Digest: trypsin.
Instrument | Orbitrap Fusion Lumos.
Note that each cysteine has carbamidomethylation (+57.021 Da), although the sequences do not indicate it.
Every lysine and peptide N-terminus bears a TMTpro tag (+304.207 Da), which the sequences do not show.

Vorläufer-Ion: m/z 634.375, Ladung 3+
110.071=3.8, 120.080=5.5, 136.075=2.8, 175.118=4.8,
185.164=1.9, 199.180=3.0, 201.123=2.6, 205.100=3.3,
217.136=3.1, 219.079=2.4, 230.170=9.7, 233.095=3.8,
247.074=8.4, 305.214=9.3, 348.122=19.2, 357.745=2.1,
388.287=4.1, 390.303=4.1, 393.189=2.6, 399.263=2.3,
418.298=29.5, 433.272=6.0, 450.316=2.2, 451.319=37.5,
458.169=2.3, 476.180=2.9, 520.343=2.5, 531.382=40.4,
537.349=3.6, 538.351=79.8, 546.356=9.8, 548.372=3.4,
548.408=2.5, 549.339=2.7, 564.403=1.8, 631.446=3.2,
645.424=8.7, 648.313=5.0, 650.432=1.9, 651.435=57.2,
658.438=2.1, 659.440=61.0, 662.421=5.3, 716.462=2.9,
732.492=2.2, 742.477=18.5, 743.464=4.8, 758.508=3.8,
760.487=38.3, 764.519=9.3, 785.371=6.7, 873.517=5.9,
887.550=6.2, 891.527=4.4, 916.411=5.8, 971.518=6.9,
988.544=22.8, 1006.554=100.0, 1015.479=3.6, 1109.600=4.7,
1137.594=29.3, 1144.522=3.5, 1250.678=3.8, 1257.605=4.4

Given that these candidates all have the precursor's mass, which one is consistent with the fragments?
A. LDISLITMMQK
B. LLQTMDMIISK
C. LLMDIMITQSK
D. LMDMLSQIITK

(B)

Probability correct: 99%
Identified fragments: {"b6": 1006.554, "y2": 538.351, "b3": 659.440, "y3": 651.435, "b2": 531.382, "b4": 760.487, "y1": 451.319, "b1": 418.298, "b7": 1137.594, "b6-H2O": 988.544, "internal-TMD": 348.122, "b4-H2O": 742.477, "y4": 764.519, "tag ion": 305.214, "internal-MD": 247.074, "b5-H2O": 873.517, "b4-NH3": 743.464, "a7": 1109.600, "b5": 891.527, "a1": 390.303, "b8": 1250.678, "internal-TM": 233.095, "internal-TM-CO": 205.100, "a3": 631.446, "internal-QTMD": 476.180, "internal-IS": 201.123, "y2-H2O": 520.343, "internal-MD-CO": 219.079, "a4": 732.492}
Probable co-eluting peptide: QLVLEVMHNLMDR (3+), giving y1 175.118, b2 546.356, b3 645.424, y5 648.313, b4 758.508, y6 785.371, b5 887.550, y7 916.411, y8 1015.479, y9 1144.522, y10 1257.605